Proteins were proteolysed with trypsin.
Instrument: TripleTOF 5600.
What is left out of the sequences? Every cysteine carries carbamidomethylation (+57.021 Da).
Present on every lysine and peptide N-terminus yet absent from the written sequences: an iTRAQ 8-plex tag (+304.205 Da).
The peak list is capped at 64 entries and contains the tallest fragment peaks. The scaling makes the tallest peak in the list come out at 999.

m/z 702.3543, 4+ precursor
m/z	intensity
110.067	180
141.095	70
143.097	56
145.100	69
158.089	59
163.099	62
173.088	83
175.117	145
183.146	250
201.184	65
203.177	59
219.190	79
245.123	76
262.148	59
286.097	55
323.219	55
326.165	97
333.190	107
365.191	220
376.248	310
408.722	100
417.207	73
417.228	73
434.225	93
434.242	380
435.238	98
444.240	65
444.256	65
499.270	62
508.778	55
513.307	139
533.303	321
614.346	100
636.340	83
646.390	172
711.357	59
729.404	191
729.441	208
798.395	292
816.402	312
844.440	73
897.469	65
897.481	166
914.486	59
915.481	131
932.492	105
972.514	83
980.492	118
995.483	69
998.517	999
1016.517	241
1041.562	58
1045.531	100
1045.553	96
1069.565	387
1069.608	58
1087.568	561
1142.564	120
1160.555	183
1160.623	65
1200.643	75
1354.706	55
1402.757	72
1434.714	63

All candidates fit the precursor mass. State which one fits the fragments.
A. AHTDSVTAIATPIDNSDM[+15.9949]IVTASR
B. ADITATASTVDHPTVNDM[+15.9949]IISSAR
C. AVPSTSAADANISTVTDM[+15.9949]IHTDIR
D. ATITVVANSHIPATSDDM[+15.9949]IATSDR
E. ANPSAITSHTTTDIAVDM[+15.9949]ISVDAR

Option A: AHTDSVTAIATPIDNSDM[+15.9949]IVTASR. Counting the matched b and y ions gives 19 for A, 5 for B, 5 for C, 2 for D and 3 for E.

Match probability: 99%
Fragment annotation: [(998.517, "b7-H2O"), (1087.568, "b8"), (1069.565, "b8-H2O"), (434.242, "y4"), (533.303, "y5"), (816.402, "b5"), (376.248, "b1"), (798.395, "b5-H2O"), (1016.517, "b7"), (365.191, "b4 2+"), (1160.555, "y11-CH4SO"), (646.390, "y6"), (175.117, "y1"), (513.307, "b2"), (915.481, "b6"), (333.190, "y3"), (1045.531, "y10-CH4SO"), (614.346, "b3"), (636.340, "b10 2+"), (245.123, "y2-NH3"), (1200.643, "b9"), (417.207, "y4-NH3"), (995.483, "y9"), (897.469, "b6-H2O"), (1434.714, "y13"), (158.089, "y1-NH3"), (262.148, "y2"), (1354.706, "b11-H2O"), (508.778, "b7 2+")]